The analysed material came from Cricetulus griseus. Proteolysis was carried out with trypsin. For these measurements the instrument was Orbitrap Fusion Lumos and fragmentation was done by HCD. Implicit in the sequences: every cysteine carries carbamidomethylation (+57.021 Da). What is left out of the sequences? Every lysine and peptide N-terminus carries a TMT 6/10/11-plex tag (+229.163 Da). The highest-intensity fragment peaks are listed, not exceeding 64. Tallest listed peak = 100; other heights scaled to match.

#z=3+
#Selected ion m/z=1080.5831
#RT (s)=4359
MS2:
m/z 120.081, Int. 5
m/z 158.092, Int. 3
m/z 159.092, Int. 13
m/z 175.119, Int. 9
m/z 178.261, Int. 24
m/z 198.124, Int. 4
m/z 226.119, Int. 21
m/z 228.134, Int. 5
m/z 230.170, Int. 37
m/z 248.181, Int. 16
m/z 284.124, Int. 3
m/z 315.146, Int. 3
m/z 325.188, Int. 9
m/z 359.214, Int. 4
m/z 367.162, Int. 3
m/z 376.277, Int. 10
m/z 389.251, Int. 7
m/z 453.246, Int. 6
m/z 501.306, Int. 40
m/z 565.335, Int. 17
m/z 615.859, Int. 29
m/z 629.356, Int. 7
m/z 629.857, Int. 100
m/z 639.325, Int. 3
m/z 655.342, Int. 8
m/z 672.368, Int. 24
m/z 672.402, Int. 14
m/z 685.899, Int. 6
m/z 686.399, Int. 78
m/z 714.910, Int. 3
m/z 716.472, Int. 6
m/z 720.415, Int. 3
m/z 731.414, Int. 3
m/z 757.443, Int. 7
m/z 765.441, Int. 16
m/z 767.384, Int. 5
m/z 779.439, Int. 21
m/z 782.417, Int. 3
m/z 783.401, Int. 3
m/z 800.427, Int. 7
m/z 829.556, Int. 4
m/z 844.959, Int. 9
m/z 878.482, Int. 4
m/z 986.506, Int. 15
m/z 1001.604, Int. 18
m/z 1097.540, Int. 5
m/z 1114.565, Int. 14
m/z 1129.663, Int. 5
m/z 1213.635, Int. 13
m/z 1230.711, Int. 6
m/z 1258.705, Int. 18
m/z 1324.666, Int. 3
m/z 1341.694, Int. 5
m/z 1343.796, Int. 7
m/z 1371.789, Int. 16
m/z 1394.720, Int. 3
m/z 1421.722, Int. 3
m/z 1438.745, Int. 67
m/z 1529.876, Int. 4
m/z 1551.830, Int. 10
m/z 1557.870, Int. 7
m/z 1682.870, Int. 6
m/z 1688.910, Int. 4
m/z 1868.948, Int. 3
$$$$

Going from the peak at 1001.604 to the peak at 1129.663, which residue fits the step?
The residue mass of glutamine (Q) is 128.059, which matches the gap of 128.059.

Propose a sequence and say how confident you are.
{"EKLGDQELWMLPQVQWQPGETLR": "99%"}

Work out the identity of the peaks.
158.092 is y1-NH3, 159.092 is Imm-W, 175.119 is y1, 198.124 is internal PQ-CO, 226.119 is internal PQ, 228.134 is internal QV, 230.170 is intact tag, 284.124 is internal PGE, 315.146 is internal QW, 325.188 is internal PQV, 359.214 is b1, 389.251 is y3, 453.246 is internal PQVQ, 501.306 is b5^2, 565.335 is b6^2, 629.857 is b7^2, 639.325 is internal PQVQW, 655.342 is y6-NH3, 672.368 is y6, 686.399 is b8^2, 716.472 is b2, 767.384 is internal PQVQWQ, 779.439 is b9^2, 782.417 is y7-H2O, 783.401 is y7-NH3, 800.427 is y7, 829.556 is b3, 844.959 is b10^2, 986.506 is y8, 1001.604 is b5, 1097.540 is y9-NH3, 1114.565 is y9, 1129.663 is b6, 1213.635 is y10, 1230.711 is a7, 1258.705 is b7, 1324.666 is y11-NH3, 1341.694 is y11, 1343.796 is a8, 1371.789 is b8, 1421.722 is y12-NH3, 1438.745 is y12, 1529.876 is a9, 1551.830 is y13, 1557.870 is b9, 1682.870 is y14, 1688.910 is b10, 1868.948 is y15

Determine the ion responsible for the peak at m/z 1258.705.
The ion b7 accounts for m/z 1258.705: the first 7 residues (EKLGDQE), charge 1+.